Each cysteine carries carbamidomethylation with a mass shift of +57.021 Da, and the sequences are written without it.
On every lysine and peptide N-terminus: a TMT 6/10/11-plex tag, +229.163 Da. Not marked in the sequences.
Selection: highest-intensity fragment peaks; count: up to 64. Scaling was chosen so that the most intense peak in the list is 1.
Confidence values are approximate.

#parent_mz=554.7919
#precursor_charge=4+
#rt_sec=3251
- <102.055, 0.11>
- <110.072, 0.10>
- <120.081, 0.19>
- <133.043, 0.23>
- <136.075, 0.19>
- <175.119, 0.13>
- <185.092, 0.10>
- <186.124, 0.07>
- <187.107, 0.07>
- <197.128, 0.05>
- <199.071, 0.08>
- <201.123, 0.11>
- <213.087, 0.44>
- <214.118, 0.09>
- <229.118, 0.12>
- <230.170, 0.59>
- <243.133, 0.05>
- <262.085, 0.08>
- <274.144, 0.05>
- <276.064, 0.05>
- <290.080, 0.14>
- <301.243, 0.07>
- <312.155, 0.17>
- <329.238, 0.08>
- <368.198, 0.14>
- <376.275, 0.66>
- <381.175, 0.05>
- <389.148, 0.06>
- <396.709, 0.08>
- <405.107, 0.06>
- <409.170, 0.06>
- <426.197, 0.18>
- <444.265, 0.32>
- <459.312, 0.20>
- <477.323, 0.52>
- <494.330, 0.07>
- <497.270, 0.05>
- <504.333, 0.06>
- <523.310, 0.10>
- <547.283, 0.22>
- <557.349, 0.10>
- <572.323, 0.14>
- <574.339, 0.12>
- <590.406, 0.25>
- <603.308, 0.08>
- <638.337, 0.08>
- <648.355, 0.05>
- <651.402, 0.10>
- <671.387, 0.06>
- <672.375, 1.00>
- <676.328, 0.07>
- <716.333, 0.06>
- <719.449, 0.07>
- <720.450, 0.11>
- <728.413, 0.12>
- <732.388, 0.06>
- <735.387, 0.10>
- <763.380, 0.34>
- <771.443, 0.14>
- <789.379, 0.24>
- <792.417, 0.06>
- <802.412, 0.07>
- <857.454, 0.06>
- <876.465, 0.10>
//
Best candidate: VDIDVPDVNVEGPDM[Oxidation]K
Probability correct: 99%
Elemental formula: C90[13C]8H160N20[15N]2O33S
Monoisotopic mass: 2215.1448 Da
Backbone bonds with an ion: 10 of 15
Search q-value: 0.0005
Taxon: Mus musculus
Measured neutral mass: 2215.138 Da
Fragment ions:
- 102.055: immonium E
- 230.170: intact tag
- 301.243: a1
- 312.155: internal-DVP
- 329.238: b1
- 368.198: y4++
- 376.275: y1
- 396.709: y5++
- 426.197: internal-PDVN
- 444.265: b2
- 459.312: y2-CH4SO
- 523.310: y2
- 557.349: b3
- 574.339: y3-CH4SO
- 638.337: y3
- 671.387: y4-CH4SO
- 672.375: b4
- 728.413: y5-CH4SO
- 735.387: y4
- 771.443: b5
- 792.417: y5
- 857.454: y6-CH4SO

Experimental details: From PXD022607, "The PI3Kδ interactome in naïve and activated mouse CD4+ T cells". The analysed material came from Mus musculus. Digested with trypsin. Instrument and fragmentation method: Q Exactive Plus, HCD.